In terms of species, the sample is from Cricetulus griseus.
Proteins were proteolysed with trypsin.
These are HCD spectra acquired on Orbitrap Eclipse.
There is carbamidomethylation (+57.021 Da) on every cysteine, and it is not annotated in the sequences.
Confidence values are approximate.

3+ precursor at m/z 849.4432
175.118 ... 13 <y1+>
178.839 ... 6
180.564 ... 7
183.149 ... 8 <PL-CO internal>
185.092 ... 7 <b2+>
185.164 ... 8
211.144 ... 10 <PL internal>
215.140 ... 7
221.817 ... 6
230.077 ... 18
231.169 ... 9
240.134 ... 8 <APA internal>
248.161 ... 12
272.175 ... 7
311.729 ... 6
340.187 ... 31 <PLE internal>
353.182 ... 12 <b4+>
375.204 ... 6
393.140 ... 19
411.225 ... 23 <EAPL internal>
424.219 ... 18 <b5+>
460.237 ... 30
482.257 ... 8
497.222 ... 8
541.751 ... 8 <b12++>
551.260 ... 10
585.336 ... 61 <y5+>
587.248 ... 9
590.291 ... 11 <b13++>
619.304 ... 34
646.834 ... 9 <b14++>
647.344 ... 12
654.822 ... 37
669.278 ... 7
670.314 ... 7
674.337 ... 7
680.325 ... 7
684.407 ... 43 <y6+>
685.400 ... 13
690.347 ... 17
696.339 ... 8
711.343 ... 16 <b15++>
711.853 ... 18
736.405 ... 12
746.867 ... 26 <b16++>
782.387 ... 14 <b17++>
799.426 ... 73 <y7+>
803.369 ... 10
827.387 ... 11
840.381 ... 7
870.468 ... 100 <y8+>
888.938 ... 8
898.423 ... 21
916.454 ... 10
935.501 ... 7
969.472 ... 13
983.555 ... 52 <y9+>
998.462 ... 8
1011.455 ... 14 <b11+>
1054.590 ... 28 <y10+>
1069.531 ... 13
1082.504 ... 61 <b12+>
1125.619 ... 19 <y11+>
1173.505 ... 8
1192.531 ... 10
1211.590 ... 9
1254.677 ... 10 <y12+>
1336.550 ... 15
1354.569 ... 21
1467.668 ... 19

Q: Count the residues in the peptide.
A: It has 26 residues.

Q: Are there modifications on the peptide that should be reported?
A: Affirmative: acetylation on the N-terminus.

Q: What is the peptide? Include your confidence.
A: [+42.0106]-AAPAAADKGSEAPLEAALADVPELAR (0.90)

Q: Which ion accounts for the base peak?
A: At m/z 870.468 the ion is y8+, which denotes the last 8 residues (ADVPELAR), charge 1+.

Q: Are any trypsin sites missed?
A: 1 in total, after K8.

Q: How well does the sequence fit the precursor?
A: The calculated m/z is 849.4414, so the error is +2.1 ppm.